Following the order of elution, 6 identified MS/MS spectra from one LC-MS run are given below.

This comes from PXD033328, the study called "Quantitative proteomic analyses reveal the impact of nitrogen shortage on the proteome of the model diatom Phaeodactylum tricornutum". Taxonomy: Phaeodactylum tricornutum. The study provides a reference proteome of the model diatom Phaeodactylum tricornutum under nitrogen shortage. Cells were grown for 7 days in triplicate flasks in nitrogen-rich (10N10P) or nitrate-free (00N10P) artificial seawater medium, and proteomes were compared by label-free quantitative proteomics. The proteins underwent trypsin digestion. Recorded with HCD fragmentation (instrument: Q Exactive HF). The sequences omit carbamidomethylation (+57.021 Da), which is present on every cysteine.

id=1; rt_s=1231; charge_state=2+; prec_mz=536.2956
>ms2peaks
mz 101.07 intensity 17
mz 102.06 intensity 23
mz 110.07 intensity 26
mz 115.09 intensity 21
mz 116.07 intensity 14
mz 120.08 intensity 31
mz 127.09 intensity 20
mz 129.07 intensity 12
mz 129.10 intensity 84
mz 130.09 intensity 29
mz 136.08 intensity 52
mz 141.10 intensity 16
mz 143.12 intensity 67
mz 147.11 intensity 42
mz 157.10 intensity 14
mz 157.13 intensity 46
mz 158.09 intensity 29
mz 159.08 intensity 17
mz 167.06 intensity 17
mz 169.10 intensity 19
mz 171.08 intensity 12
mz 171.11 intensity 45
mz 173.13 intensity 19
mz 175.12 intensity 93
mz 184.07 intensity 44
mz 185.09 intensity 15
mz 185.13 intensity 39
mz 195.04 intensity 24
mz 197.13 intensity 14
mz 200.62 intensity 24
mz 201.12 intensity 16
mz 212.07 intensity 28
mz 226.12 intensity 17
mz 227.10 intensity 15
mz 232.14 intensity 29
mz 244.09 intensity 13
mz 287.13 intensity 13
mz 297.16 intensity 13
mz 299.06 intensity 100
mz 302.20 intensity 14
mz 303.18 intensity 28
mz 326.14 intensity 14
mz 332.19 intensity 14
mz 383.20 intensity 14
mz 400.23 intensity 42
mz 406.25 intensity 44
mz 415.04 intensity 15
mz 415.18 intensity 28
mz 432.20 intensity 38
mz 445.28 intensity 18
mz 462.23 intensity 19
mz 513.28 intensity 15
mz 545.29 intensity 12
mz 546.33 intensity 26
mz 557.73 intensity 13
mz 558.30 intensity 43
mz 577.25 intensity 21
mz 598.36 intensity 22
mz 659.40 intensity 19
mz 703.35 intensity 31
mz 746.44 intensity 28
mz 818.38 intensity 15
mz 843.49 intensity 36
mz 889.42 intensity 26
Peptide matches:
* NNPSLTGQIK [highly likely]
Elemental formula: C45H78N14O16
Source protein: Succinyl-CoA:3-ketoacid-coenzyme A transferase (PHATRDRAFT_21350, B7G2E2)
Precursor neutral mass: 1070.577 Da
Residues whose order the peaks leave open: S4-L5, G7-I9
Fragment annotation: 147.11 y(1); 445.28 y(4); 546.33 y(5); 746.44 y(7); 843.49 y(8); 326.14 b(3); 129.10 y(1)-H2O; 130.09 y(1)-NH3; 212.07 b(2)-NH3; 101.07 Q immonium

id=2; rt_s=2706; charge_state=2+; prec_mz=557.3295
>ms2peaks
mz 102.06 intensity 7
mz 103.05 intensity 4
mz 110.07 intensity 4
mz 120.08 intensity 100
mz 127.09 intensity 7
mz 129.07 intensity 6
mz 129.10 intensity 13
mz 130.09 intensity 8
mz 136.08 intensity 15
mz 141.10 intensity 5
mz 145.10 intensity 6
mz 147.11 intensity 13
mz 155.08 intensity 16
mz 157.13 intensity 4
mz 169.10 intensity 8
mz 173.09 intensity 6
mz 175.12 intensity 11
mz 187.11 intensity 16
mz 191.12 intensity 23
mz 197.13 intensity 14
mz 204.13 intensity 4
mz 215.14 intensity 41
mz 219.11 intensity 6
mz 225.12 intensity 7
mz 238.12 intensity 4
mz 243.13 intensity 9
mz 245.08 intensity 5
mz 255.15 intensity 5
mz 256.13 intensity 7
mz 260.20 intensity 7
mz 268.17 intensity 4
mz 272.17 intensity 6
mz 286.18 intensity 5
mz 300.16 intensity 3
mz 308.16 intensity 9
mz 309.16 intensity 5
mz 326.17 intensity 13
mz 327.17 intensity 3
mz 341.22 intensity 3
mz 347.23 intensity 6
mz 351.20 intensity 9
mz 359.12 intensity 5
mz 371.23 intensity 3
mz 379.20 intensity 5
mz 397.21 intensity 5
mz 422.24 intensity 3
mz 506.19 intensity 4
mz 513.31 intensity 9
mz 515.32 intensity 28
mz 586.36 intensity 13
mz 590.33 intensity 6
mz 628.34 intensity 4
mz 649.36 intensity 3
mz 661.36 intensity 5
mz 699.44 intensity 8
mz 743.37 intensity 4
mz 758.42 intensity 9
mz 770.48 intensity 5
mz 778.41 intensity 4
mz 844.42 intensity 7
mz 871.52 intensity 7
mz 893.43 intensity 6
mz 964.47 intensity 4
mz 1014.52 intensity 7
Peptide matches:
* EITALAPASIK [almost certain]
Elemental formula: C50H88N12O16
Precursor neutral mass: 1112.644 Da
Residues whose order the peaks leave open: E1-I2, P7-A8
Fragment annotation: 147.11 y(1); 260.20 y(2); 347.23 y(3); 515.32 y(5); 586.36 y(6); 699.44 y(7); 770.48 y(8); 871.52 y(9); 243.13 b(2); 129.10 y(1)-H2O; 130.09 y(1)-NH3; 341.22 y(7)-H2O^2+; 225.12 b(2)-H2O; 326.17 b(3)-H2O; 397.21 b(4)-H2O; 102.06 a(1); 215.14 a(2); 238.12 internal PAS-H2O; 256.13 internal PAS; 268.17 internal ITA-H2O; 286.18 internal ITA

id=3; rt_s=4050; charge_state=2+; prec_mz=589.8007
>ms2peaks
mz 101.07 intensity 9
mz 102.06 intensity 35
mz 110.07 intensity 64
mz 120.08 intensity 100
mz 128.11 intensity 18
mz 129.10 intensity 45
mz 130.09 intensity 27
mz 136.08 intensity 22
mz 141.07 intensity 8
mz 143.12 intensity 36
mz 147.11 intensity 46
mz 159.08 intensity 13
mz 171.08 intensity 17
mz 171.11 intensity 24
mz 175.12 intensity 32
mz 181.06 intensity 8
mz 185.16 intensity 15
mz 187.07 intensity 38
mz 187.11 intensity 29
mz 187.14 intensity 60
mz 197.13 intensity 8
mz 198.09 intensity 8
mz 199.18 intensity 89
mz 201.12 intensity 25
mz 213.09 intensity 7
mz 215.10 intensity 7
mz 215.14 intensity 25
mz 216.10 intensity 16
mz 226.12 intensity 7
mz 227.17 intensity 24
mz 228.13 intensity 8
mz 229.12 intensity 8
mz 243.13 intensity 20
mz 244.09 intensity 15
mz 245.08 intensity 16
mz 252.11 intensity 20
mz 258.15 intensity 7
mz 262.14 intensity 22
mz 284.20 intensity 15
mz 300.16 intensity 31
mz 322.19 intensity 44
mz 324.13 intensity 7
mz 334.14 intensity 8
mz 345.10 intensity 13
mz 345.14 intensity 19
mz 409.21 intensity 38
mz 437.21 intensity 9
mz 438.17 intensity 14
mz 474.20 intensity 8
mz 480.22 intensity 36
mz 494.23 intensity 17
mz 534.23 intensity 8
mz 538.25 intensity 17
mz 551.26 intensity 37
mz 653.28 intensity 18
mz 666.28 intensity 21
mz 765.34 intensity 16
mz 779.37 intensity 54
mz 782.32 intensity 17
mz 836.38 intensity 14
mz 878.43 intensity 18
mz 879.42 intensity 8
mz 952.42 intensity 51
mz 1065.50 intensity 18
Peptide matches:
* ILGIEDEFDK [almost certain]
Elemental formula: C53H83N11O19
Source protein: Uncharacterized protein (PHATRDRAFT_48404, B7G707)
Precursor neutral mass: 1177.587 Da
Residues whose order the peaks leave open: none
Fragment annotation: 147.11 y(1); 262.14 y(2); 409.21 y(3); 538.25 y(4); 653.28 y(5); 782.32 y(6); 952.42 y(8); 1065.50 y(9); 227.17 b(2); 284.20 b(3); 129.10 y(1)-H2O; 130.09 y(1)-NH3; 199.18 a(2); 300.16 internal GIE; 102.06 E immonium; 120.08 F immonium

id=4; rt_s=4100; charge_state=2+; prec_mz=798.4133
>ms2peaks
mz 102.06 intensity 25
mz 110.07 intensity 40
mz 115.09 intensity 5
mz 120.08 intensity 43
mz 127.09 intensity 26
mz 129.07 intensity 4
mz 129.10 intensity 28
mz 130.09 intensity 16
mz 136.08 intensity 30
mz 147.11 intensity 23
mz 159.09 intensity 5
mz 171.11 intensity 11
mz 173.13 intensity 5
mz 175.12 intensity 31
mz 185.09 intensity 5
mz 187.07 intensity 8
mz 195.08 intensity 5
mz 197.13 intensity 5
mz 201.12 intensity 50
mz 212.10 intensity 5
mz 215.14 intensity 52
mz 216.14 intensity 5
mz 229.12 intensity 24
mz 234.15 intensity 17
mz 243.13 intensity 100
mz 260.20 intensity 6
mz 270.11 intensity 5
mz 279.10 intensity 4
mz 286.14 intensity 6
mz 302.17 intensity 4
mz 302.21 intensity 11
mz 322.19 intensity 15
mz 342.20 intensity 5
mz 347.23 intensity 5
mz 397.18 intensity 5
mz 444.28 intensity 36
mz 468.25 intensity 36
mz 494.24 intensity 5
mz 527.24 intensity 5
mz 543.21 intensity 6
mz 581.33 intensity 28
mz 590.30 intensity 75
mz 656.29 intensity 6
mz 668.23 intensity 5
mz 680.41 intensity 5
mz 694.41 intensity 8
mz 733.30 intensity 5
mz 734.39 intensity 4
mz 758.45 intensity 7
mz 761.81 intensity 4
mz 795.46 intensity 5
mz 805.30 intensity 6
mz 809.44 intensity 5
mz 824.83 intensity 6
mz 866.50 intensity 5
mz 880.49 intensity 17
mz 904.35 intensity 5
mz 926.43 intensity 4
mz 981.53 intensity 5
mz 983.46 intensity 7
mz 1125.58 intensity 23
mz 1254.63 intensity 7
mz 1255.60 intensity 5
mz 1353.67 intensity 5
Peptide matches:
* IEVEGSDATIISFSK [almost certain]
Elemental formula: C70H114N16O26
Source protein: Pyruvate dehydrogenase E1 component subunit beta (PTTT1_LOCUS12162, A0A8J9T1Q3)
Precursor neutral mass: 1594.812 Da
Residues whose order the peaks leave open: I1-E2, G5-S6, S12-F13
Fragment annotation: 147.11 y(1); 234.15 y(2); 468.25 y(4); 581.33 y(5); 694.41 y(6); 795.46 y(7); 866.50 y(8); 981.53 y(9); 1125.58 y(11); 1254.63 y(12); 243.13 b(2); 342.20 b(3); 129.10 y(1)-H2O; 130.09 y(1)-NH3; 215.14 a(2); 286.14 internal VEG; 102.06 E immonium; 120.08 F immonium

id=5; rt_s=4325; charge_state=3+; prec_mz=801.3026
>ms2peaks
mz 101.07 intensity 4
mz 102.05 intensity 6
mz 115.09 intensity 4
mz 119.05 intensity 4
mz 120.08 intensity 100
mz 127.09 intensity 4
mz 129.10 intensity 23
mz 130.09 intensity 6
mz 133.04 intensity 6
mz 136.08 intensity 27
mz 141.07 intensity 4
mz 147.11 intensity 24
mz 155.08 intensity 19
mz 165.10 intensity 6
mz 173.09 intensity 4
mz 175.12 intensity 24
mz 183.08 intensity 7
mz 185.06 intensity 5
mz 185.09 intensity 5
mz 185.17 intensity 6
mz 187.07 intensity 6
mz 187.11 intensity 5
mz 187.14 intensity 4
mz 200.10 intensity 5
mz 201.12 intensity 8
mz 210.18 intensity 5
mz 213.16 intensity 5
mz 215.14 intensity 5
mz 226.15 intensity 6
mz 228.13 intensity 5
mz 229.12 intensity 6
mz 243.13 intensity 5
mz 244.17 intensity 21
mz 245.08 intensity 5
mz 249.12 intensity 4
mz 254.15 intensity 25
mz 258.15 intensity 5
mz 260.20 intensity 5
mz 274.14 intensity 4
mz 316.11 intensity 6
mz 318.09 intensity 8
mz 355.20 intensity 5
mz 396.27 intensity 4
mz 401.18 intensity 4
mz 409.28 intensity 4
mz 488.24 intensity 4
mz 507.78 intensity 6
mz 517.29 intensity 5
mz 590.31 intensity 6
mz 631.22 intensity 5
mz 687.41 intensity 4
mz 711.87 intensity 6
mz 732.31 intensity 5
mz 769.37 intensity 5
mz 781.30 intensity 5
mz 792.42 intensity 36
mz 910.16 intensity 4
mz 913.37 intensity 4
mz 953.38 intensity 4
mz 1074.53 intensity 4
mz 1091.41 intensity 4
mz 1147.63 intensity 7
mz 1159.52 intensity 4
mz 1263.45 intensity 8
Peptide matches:
* ADAEDEFDVFGDDDEEDDEPK [highly likely]
Elemental formula: C99H136N22O48
Source protein: Translation elongation factor EF1B beta/delta subunit guanine nucleotide exchange domain-containing protein (PTTT1_LOCUS23195, A0A8J9X2J4)
Precursor neutral mass: 2400.886 Da
Residues whose order the peaks leave open: A1-D2, A3-E6, F7-F10, G11-D12, D13-E15, E16-D17
Fragment annotation: 147.11 y(1); 244.17 y(2); 187.11 y(3)^2+; 488.24 y(4); 732.31 y(6); 1091.41 y(9); 1263.45 y(11); 187.07 b(2); 631.22 b(6); 129.10 y(1)-H2O; 130.09 y(1)-NH3; 226.15 y(2)-H2O; 355.20 y(3)-H2O; 316.11 internal DAE; 102.05 E immonium; 120.08 F immonium

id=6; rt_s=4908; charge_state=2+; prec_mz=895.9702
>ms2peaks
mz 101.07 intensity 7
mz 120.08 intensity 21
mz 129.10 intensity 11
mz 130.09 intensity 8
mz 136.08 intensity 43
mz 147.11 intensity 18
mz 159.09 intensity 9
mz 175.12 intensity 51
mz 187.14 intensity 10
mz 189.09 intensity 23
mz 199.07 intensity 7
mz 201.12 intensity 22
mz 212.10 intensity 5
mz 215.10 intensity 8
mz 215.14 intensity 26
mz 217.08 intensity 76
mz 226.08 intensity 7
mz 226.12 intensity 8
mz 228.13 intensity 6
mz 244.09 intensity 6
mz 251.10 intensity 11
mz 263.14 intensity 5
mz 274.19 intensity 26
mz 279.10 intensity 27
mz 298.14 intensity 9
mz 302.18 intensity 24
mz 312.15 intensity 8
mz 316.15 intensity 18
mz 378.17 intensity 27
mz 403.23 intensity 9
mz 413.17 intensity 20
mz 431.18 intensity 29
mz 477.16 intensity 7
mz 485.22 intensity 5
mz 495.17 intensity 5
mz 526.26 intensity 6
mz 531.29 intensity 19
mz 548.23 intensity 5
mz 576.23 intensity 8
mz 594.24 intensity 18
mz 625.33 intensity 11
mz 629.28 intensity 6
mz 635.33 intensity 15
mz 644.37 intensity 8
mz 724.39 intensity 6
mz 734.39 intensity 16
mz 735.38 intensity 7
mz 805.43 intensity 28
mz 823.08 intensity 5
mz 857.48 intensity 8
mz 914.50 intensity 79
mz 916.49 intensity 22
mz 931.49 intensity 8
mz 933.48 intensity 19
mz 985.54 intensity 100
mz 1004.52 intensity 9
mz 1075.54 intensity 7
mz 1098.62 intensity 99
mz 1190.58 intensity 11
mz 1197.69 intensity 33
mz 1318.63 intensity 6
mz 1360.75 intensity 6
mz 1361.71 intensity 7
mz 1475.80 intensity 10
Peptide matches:
* SEVDYVIAGNVIQEVR [almost certain]
Elemental formula: C78H127N21O27
Source protein: acetyl-CoA C-acyltransferase (PTTT1_LOCUS8188, A0A8J9SFU2)
Precursor neutral mass: 1789.926 Da
Residues whose order the peaks leave open: S1-E2, N10-V11
Fragment annotation: 175.12 y(1); 274.19 y(2); 403.23 y(3); 531.29 y(4); 644.37 y(5); 857.48 y(7); 914.50 y(8); 985.54 y(9); 1098.62 y(10); 1197.69 y(11); 1360.75 y(12); 1475.80 y(13); 217.08 b(2); 316.15 b(3); 431.18 b(4); 594.24 b(5); 199.07 b(2)-H2O; 298.14 b(3)-H2O; 413.17 b(4)-H2O; 576.23 b(5)-H2O; 189.09 a(2); 215.10 internal VD; 251.10 internal DY-CO; 263.14 internal YV; 279.10 internal DY; 378.17 internal VDY; 101.07 Q immonium; 136.08 Y immonium